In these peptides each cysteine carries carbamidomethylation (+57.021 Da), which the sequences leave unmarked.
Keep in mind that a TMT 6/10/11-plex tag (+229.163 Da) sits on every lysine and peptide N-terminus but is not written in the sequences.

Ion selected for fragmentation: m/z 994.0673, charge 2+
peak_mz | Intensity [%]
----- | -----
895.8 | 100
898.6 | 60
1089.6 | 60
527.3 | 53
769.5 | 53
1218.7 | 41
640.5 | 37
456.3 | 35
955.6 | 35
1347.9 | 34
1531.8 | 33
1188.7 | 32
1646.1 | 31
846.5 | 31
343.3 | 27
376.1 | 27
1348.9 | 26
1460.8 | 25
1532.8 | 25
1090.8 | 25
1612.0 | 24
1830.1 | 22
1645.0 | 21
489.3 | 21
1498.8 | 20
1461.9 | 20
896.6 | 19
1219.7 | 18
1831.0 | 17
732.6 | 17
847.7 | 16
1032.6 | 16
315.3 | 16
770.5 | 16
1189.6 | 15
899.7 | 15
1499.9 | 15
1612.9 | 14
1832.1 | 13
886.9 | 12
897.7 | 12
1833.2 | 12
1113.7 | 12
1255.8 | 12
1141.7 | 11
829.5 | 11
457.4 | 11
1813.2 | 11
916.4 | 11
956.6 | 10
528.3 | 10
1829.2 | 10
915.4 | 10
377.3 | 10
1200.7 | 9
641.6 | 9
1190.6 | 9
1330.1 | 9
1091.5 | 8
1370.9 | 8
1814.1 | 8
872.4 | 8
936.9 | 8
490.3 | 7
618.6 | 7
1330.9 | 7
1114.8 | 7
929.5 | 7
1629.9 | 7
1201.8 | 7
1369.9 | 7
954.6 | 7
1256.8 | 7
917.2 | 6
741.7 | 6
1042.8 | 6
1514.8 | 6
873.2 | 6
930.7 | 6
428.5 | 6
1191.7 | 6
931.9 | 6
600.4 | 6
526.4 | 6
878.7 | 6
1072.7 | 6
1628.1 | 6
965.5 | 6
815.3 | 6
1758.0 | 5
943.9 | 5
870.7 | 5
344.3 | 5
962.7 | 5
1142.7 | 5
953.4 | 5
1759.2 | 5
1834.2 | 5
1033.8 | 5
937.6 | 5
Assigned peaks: 489.3 [y2], 618.6 [y3], 732.6 [y4], 846.5 [y5], 1032.6 [y6], 1089.6 [y7], 1218.7 [y8], 1347.9 [y9], 1460.8 [y10], 1531.8 [y11], 1645.0 [y12], 343.3 [b1], 456.3 [b2], 527.3 [b3], 640.5 [b4], 769.5 [b5], 898.6 [b6], 955.6 [b7], 1141.7 [b8], 1255.8 [b9], 1369.9 [b10], 1498.8 [b11], 1612.0 [b12], 600.4 [y3-H2O], 829.5 [y5-NH3], 1072.7 [y7-NH3], 1200.7 [y8-H2O], 1514.8 [y11-NH3], 937.6 [b7-H2O], 315.3 [a1], 428.5 [a2], 1113.7 [a8], 457.4 [b2 iso1], 490.3 [y2 iso1], 528.3 [b3 iso1], 641.6 [b4 iso1], 770.5 [b5 iso1], 847.7 [y5 iso1], 899.7 [b6 iso1], 956.6 [b7 iso1], 1090.8 [y7 iso1], 1142.7 [b8 iso1], 1201.8 [y8-H2O iso1], 1219.7 [y8 iso1], 1256.8 [b9 iso1], 1348.9 [y9 iso1], 1461.9 [y10 iso1], 1499.9 [b11 iso1], 1532.8 [y11 iso1], 1612.9 [b12 iso1]
Putative peptide: IIALEEGWNNEIK
Confidence: secure, 99%
PTMs: only the fixed ones
Molecular formula: C85[13C]8H149N19[15N]2O26
Mass error: +0.4 ppm
Matched intensity: 64%
Bonds covered: 12 of 12
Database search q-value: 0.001
Order not shown by the fragments: none

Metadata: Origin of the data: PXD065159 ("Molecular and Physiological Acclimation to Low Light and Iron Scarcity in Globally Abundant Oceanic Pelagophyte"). Sample source (organism): Pelagomonas calceolata. Recorded for this sample: strain: CCMP1756; material: cells; medium: Aquil synthetic seawater; mixed conditions: iron replete, deplete and resupply at high and low light, day and night, plus pooled reference; fraction: 10. The protease here was trypsin. Which instrument and fragmentation? LTQ Orbitrap Velos and CID. Fragment masses are of low resolution, good to about 0.5 m/z.